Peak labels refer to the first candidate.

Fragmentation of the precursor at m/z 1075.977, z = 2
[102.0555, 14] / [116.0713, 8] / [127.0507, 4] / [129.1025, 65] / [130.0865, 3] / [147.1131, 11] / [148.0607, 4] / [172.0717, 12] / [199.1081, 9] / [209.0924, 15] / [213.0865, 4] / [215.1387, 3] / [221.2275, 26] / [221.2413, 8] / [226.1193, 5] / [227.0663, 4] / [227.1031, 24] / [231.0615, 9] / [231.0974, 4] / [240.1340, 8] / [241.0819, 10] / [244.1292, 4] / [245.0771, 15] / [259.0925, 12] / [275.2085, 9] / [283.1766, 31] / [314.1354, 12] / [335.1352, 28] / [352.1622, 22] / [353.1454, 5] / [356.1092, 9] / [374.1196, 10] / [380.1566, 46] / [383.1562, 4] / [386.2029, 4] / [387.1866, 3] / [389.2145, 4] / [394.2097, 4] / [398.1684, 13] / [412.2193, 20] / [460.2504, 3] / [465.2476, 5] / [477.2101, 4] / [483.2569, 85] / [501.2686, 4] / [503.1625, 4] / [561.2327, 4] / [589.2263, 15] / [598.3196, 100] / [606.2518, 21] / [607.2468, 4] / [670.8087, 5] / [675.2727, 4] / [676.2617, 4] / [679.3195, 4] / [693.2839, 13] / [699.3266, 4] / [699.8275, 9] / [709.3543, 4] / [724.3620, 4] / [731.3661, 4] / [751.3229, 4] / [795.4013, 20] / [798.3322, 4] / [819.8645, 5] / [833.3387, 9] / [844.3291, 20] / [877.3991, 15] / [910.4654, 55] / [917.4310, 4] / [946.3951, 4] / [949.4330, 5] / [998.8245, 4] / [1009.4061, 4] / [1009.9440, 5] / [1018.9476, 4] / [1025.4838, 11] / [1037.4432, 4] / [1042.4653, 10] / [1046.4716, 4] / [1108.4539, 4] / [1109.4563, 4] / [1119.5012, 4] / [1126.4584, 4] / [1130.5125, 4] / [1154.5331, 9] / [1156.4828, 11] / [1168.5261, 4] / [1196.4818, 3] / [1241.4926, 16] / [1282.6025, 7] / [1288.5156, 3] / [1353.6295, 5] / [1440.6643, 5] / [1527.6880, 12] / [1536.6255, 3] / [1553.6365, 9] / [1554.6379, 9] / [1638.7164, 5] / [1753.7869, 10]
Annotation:
102.06,a1
116.07,y1
172.07,internal-GN
199.11,a2
209.09,b2-H2O
213.09,internal-DP
226.12,internal-QP
227.07,internal-ED-H2O
227.10,b2
245.08,internal-ED
283.18,internal-PGK
314.14,internal-PES
380.16,b4-H2O
386.20,internal-GKEA
398.17,b4
412.22,internal-PGKE
477.21,b5-H2O
483.26,y5-H2O
501.27,y5
598.32,y6
606.25,b6-H2O
693.28,b7-H2O
709.35,y7-NH3
795.40,y8-H2O
798.33,b8
819.86,y16-H2O^2
877.40,y17^2
910.47,y9
1009.94,b20-NH3^2
1025.48,y10
1108.45,b11-H2O
1109.46,b11-H2O 13C
1126.46,b11
1154.53,y11
1241.49,b12
1282.60,y12
1353.63,y13
1440.66,y14
1527.69,y15
1536.63,b15-NH3
1553.64,b15
1554.64,b15 13C
1638.72,y16-H2O
1753.79,y17
Best hit: EPGNPESSAQEDPSQPGKEAP
Probability: 99%
Competing matches: none close
Modified residues: none
Elemental formula: C88H135N25O38
Calculated monoisotopic mass: 2149.9400 Da
Share of listed intensity explained: 61%
Protein: Class E basic helix-loop-helix protein 41 (BHLHE41, Q9C0J9)
Position in protein: 462-482
Species: Homo sapiens
Measured neutral mass: 2149.939 Da
Order not shown by the fragments: E1-P2, G3-N4, P5-E6, P13-Q15, G17-A20

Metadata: The biological source of the sample is Homo sapiens. The peptide ions were fragmented by HCD.